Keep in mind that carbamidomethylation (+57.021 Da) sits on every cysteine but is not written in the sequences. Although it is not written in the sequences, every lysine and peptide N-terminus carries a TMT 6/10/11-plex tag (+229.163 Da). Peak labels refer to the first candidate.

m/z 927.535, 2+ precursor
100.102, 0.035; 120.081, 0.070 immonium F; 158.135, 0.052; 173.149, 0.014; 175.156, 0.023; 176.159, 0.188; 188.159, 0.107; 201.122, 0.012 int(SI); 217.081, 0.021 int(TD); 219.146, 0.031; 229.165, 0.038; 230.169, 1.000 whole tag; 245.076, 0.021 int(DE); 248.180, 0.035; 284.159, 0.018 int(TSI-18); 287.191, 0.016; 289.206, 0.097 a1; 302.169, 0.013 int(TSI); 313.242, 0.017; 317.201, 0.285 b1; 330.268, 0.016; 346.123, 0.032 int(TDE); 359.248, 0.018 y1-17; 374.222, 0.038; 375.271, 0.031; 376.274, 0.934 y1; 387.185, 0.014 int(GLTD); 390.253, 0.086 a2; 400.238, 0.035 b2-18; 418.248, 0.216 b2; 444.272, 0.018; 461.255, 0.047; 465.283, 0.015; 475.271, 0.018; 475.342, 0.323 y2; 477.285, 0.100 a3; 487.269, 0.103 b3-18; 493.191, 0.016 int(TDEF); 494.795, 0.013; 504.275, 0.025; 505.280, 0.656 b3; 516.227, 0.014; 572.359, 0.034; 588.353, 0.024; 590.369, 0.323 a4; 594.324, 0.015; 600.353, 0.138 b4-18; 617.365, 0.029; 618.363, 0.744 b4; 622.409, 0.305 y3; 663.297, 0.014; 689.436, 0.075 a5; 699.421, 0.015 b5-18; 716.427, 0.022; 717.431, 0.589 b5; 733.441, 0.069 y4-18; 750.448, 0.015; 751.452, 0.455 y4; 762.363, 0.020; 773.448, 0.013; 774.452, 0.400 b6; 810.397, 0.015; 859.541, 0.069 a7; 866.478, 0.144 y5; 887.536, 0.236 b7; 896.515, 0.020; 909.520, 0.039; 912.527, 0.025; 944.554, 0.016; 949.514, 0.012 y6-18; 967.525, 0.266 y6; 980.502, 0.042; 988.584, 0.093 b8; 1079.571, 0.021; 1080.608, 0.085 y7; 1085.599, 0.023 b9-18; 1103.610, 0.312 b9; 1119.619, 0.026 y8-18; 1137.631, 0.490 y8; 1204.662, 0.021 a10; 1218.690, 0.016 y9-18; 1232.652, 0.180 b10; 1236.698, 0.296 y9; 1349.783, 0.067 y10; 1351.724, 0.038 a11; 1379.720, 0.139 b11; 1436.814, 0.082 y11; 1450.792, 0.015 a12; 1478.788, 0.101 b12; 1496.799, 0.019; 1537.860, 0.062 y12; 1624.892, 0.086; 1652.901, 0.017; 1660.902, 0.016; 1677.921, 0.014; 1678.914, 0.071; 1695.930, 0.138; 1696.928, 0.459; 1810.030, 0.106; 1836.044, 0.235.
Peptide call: STSIVGLTDEFVK
Chance of being right: 0.99
Close rivals: none
Mods: only the fixed ones
Chemical formula: C78[13C]8H142N16[15N]2O26
Calculated mass: 1853.0552 Da
Share of listed intensity explained: 81%
Bonds covered: 12 of 12
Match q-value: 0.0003
Source protein: Acidic leucine-rich nuclear phosphoprotein 32 family member A (NEMVEDRAFT_v1g104042, A7S469)
Species: Nematostella vectensis
Neutral mass: 1853.055 Da
Stretches of unproven order: none

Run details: The sample was prepared from Nematostella vectensis. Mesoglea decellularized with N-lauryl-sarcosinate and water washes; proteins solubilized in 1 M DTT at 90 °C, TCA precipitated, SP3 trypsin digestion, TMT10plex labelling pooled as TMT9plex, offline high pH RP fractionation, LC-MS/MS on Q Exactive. Experimental condition: material: decellularized mesoglea (extracellular matrix). Digested with trypsin. The instrument used was Q Exactive.